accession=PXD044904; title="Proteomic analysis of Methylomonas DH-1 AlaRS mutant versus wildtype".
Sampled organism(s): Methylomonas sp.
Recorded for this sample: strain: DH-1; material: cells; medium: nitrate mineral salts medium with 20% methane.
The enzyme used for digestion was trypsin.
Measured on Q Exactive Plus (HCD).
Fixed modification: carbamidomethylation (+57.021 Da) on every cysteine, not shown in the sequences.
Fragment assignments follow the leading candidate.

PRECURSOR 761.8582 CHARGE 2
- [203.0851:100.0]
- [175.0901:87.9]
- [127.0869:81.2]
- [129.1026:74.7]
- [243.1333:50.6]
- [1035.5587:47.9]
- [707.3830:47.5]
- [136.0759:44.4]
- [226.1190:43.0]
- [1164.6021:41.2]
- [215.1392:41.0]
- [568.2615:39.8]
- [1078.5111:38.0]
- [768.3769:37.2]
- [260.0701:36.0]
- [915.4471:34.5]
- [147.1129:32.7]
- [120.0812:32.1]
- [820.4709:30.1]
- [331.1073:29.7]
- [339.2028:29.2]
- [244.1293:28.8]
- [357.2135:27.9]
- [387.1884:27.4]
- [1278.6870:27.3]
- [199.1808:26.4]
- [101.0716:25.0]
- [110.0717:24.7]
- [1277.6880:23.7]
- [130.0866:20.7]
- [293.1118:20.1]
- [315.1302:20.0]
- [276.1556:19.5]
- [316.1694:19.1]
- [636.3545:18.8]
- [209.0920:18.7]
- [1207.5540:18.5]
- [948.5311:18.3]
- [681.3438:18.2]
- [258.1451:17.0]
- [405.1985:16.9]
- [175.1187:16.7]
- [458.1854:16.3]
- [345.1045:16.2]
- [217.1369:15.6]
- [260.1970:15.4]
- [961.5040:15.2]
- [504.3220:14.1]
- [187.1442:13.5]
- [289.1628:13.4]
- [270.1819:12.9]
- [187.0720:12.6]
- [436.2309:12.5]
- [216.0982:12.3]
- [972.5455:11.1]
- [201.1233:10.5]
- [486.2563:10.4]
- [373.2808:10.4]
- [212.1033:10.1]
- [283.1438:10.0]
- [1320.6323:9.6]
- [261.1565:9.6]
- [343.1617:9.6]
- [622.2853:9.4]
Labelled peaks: y1 (147.11), y2 (276.16), y3 (405.20), y4 (568.26), y5 (681.34), y6 (768.38), y7 (915.45), y8 (1078.51), y9 (1207.55), y10 (1320.63), b2 (203.09), b3 (316.17), y1-H2O (129.10), y1-NH3 (130.09), y2-H2O (258.15), y3-H2O (387.19), a2 (175.09), imm. F (120.08), imm. Y (136.08)
Likeliest peptide: AMLEYFSLYEEK
Match probability: 99%
Formula: C71H103N13O22S; Theoretical neutral mass: 1521.7061 Da; Intensity explained: 40%; Observed mass: 1521.702 Da